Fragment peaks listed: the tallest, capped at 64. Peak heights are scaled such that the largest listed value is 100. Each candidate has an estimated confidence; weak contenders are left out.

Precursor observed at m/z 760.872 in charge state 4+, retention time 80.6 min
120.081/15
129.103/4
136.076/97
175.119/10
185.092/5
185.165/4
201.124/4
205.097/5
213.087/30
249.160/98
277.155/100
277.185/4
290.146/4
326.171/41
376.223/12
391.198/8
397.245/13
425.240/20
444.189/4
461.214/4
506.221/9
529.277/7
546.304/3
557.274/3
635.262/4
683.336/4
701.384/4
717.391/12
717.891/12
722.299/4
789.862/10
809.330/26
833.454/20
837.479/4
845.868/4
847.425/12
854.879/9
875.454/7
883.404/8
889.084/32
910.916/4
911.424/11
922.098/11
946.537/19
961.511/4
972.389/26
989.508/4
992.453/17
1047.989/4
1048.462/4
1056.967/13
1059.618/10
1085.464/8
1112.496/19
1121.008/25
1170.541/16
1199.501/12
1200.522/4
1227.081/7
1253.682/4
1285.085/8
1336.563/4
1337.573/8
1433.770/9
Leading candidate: YLVPDLVQEYIEKHNLYSSESEDRN, 90%
PTMs: none; Calculated monoisotopic mass: 3039.4462 Da; Intensity explained: 63%; Bond coverage: 10 of 24; From protein: Nicotinamide/nicotinic acid mononucleotide adenylyltransferase 1 (NMNAT1, Q9HAN9); Protein's organism: Homo sapiens
Fragment assignments: 136.076 is imm. Y | 185.092 is PD-CO internal | 213.087 is PD internal | 249.160 is a2+ | 277.155 is b2+ | 326.171 is PDL internal | 376.223 is b3+ | 391.198 is NLY internal | 425.240 is LVPD internal | 701.384 is b6+ | 789.862 is y13++ | 845.868 is y14-NH3++ | 889.084 is y22+++ | 910.916 is y15++ | 922.098 is y23+++ | 992.453 is y16++ | 1048.462 is y17-NH3++ | 1056.967 is y17++ | 1112.496 is y18-NH3++ | 1121.008 is y18++ | 1170.541 is y19++ | 1199.501 is y10+ | 1227.081 is y20++

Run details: Species of origin: Homo sapiens. The sample: extract: diGly (K-epsilon-GG) ubiquitin remnant enrichment; method: triplex SILAC (light/medium/heavy), basic reversed-phase fractionation, Q Exactive; silac mix: light DMSO, medium lenalidomide 1 uM, heavy lenalidomide 10 uM; fraction: 2. Fragmentation method: HCD.